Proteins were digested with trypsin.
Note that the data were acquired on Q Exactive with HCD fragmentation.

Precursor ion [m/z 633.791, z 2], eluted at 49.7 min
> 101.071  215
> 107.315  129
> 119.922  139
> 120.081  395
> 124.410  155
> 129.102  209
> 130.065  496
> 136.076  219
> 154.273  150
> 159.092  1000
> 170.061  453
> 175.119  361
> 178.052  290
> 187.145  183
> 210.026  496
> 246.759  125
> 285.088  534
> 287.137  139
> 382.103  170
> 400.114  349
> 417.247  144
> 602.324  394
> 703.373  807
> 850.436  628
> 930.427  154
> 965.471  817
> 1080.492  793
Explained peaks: y1 +R = 175.119 | y3 +LE = 417.247 | y5 +NA = 602.324 | y6 +T = 703.373 | y7 +F = 850.436 | y8 +D = 965.471 | y9 +D = 1080.492 | y2-NH3 = 287.137 | imm. F = 120.081 | imm. W = 159.092
Candidates:
1. WDDFTNALER [0.99]
Cleavages seen: 7 of 9
Measured neutral mass: 1265.567 Da